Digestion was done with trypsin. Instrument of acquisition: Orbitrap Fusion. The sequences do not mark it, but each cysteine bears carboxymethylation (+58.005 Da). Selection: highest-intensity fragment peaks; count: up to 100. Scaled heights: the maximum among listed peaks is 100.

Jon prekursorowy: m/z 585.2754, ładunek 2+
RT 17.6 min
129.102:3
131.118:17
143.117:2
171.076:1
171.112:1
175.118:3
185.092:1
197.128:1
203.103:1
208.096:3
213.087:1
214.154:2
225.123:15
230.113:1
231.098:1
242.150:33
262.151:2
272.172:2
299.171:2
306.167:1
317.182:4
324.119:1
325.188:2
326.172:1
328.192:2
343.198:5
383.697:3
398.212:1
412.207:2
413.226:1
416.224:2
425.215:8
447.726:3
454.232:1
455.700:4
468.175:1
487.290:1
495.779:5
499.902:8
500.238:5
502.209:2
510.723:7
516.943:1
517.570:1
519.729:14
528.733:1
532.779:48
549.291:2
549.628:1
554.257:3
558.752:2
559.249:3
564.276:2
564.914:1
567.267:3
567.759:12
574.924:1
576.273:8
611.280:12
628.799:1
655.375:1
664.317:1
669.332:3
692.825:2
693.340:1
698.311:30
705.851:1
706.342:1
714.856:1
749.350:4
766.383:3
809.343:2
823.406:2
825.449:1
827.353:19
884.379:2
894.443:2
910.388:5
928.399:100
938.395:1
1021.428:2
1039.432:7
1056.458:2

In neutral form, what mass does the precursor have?
1168.536 Da, which is the difference m/z − 1.00728 multiplied by 2.

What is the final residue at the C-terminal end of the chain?
That is arginine (R).

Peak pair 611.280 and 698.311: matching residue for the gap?
Here the gap is 87.031, a match for serine (S) with its residue mass of 87.032.

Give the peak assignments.
175.118 (y1), 203.103 (TE-CO internal), 213.087 (TE-H2O internal), 214.154 (a2), 225.123 (b2-NH3), 230.113 (QT internal), 231.098 (TE internal), 242.150 (b2), 262.151 (y2), 325.188 (b3-H2O), 326.172 (b3-NH3), 343.198 (b3), 425.215 (y3), 454.232 (b4-H2O), 455.700 (y8-H2O²⁺), 519.729 (y9-H2O²⁺), 528.733 (y9²⁺), 554.257 (y4), 576.273 (prec-H2O²⁺), 611.280 (y5), 698.311 (y6), 809.343 (y7-H2O), 827.353 (y7), 910.388 (y8-H2O), 928.399 (y8), 1039.432 (y9-NH3), 1056.458 (y9)

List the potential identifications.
{"LQTESGEYSR": "99%"}

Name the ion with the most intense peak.
Ion: y8. m/z: 928.399. Corresponds to the last 8 residues (TESGEYSR), charge 1+.

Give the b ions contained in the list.
b2 and b3.

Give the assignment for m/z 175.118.
m/z 175.118 is assigned as y1, that is, the last residue (R), charge 1+.

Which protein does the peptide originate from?
Myosin-1 (MYH1, Q9TV61), residues 1284 to 1293 (not unique: other genes encoding it, 4).